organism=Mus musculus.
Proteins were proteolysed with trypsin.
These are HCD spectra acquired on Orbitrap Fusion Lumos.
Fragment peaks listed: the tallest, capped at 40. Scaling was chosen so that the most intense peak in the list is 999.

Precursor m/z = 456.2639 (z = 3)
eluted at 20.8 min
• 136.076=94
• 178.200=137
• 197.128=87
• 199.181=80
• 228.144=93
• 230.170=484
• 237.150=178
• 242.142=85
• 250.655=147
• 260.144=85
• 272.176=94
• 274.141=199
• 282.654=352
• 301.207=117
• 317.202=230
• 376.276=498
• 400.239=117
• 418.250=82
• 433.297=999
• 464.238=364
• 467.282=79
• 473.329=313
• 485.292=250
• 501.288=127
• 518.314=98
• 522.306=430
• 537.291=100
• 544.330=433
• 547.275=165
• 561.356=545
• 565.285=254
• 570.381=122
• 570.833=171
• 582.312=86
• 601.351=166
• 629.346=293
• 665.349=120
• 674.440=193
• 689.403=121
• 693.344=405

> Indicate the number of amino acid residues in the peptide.
The peptide is 8 residues long.

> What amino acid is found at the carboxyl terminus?
Lysine, K.

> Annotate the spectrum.
y1+ 376.276, y2+ 433.297, y3+ 561.356, y4+ 674.440, b1+ 317.202, b2+ 464.238, b3+ 565.285, b4+ 693.344, y3-NH3+ 544.330, b2-CH4SO+ 400.239, b3-CH4SO+ 501.288, b3-H2O+ 547.275, b4-CH4SO+ 629.346, a3+ 537.291, a4+ 665.349, intact tag 230.170

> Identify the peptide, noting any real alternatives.
(+229.16)-SM(+15.99)TQLQGK(+229.16)
Conf.: near certain

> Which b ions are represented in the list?
b1, b2, b3 and b4.

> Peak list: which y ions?
y1, y2, y3 and y4.

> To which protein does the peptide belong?
Hydroxyproline dehydrogenase (Prodh2, Q8VCZ9), residues 313 to 320.

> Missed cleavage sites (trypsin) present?
Count: 0.